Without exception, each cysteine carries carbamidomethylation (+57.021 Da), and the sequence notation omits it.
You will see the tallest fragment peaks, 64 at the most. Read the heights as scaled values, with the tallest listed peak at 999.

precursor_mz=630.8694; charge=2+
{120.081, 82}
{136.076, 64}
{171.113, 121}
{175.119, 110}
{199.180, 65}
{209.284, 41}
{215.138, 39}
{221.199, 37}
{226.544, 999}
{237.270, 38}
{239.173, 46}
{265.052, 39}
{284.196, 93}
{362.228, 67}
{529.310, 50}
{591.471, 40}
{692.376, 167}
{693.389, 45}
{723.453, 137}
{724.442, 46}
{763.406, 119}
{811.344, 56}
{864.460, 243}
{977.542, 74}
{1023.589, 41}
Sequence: GILITAYSPLGR, probability 0.50; or GILLTAYSPLGR, probability 0.50
Precursor neutral mass: 1259.724 Da
Fragment ions, assuming the first: imm. Y = 136.076, b2 = 171.113, y1 = 175.119, b3 = 284.196, y5 = 529.310, y6 = 692.376, y7 = 763.406, y8 = 864.460, y9 = 977.542

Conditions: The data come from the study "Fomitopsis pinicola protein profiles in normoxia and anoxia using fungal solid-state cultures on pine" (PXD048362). Organism(s): Fomitopsis pinicola. Shotgun proteomics compared the brown-rot fungus Fomitopsis pinicola grown in solid-state culture on pine wood under normoxia (air) and anoxia (nitrogen). The aim was to characterise the molecular changes, including wood-degrading enzymes, induced by each atmosphere. Protease: trypsin. Spectra were acquired on Orbitrap Exploris 480.